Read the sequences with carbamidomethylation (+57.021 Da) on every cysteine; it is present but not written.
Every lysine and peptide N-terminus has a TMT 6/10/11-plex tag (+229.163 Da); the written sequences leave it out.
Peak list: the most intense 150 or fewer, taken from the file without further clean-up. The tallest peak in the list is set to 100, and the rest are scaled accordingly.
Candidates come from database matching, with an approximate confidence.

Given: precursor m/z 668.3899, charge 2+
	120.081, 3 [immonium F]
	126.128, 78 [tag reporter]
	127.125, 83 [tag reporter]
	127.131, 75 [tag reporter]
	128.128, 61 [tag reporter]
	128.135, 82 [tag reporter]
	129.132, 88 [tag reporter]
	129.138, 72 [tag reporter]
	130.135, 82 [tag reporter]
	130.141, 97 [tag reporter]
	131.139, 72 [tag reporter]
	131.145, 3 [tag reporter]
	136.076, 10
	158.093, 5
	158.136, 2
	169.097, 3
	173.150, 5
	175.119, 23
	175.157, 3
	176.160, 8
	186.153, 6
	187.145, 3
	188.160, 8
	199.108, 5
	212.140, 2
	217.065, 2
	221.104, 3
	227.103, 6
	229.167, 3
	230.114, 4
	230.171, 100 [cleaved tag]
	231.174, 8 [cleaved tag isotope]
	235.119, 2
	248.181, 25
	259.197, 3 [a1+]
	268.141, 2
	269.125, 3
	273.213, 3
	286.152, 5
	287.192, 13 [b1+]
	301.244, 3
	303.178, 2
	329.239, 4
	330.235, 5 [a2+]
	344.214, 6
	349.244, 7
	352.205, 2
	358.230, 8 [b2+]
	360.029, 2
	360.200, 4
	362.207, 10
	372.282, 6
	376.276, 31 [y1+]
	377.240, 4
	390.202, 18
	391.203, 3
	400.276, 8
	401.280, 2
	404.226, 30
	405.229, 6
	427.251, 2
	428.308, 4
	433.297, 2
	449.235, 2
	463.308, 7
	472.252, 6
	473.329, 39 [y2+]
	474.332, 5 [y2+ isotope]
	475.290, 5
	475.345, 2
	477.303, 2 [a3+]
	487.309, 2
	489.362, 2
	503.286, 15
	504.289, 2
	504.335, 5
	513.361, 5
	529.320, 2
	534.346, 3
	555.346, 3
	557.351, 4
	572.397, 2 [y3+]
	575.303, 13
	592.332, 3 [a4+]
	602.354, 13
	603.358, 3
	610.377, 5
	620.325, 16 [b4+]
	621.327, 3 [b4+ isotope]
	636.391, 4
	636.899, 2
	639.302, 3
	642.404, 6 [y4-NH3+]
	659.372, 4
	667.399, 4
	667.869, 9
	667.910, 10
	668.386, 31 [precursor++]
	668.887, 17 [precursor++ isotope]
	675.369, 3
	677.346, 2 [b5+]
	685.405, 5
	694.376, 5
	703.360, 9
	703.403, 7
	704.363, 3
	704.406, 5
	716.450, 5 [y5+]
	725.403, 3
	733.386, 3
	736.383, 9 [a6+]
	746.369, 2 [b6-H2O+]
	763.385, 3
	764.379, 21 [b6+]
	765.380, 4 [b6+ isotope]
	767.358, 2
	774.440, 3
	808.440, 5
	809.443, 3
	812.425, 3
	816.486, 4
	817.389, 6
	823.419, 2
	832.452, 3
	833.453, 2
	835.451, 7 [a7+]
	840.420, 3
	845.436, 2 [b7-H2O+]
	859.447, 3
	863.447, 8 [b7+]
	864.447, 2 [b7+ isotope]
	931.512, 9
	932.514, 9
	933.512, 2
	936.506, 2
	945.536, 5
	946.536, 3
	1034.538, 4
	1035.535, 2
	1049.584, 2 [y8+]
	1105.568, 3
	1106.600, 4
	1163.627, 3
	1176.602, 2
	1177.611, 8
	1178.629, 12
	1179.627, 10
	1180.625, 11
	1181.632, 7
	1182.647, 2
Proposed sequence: GAFDGSVPK [99%]
Modifications: only the fixed ones
Formula: C55[13C]8H100N12[15N]2O17
Monoisotopic mass: 1334.7600 Da
Mass error: +3.9 ppm
Matched intensity: 66%
Bonds covered: 7 of 8
Protein: AHNAK nucleoprotein (Ahnak, E9Q616)
Protein positions: 4643-4651
Taxon: Mus musculus
Probably mixed in: CLVTLDTQR, 2+, precursor 667.87. Ions: y1+ 175.119, y2+ 303.178, y3+ 404.226, b2+ 503.286, b3+ 602.354, b4+ 703.403, y6+ 733.386, b5+ 816.486, y7+ 832.452, b6+ 931.512, y8+ 945.536

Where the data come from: Biological source: Mus musculus. Sample conditions: material: spinal cord, Triton X-100 insoluble fraction; extract: 0.5% Triton X-100 insoluble fraction. The peptides come from proteins digested with trypsin. Run on Orbitrap Fusion Lumos.